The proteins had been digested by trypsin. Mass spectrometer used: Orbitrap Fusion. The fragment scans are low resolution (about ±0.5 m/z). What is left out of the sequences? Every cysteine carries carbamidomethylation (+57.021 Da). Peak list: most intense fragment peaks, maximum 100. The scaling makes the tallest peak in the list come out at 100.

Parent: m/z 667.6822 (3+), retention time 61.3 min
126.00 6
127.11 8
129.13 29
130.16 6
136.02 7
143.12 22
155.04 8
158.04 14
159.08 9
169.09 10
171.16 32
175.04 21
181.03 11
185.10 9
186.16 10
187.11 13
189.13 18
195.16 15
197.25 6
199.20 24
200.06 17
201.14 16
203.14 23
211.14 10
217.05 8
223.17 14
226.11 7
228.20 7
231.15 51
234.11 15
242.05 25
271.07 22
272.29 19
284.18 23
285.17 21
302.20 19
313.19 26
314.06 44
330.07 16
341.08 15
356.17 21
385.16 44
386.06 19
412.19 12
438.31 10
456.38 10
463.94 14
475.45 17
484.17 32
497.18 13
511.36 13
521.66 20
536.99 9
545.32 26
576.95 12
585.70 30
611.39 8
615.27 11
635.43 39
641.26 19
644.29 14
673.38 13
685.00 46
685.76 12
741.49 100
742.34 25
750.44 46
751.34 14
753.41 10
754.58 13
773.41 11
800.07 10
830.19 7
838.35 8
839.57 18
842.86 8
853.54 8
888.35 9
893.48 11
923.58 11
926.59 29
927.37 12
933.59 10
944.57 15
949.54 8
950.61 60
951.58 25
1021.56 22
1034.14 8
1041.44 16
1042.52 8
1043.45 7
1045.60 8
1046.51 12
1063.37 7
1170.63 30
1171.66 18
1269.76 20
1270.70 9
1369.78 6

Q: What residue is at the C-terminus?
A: Arginine, symbol R.

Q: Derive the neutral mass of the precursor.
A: 2000.025 Da, found by subtracting 1.00728 from the m/z and multiplying the difference by 3.

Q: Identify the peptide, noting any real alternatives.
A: ESDAVMVVEDGKPVGVLTR - 0.99

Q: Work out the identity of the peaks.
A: {"741.49": "y7", "750.44": "y14²⁺", "685.00": "y13²⁺", "385.16": "b4-H2O or y11-H2O³⁺", "314.06": "b3-H2O", "635.43": "y12²⁺", "484.17": "b5-H2O", "585.70": "y11²⁺", "1170.63": "y11", "926.59": "y9", "545.32": "y5", "742.34": "y7 M+1", "175.04": "y1", "1269.76": "y12", "521.66": "y10²⁺", "1171.66": "y11 M+1", "189.13": "a2", "1041.44": "y10", "195.16": "y3²⁺", "463.94": "y9²⁺", "644.29": "y6", "615.27": "b6-H2O", "800.07": "y15²⁺", "1270.70": "y12 M+1", "1042.52": "y10 M+1", "217.05": "b2"}

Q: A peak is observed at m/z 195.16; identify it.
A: At m/z 195.16 the ion is y3²⁺, which denotes the last 3 residues (LTR), charge 2+.

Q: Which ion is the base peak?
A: mz=741.49; ion=y7; description=the last 7 residues (PVGVLTR), charge 1+

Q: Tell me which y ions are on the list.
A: y1, y3, y5, y6, y7, y9, y10, y11, y12, y13, y14 and y15.

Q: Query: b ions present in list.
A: b2.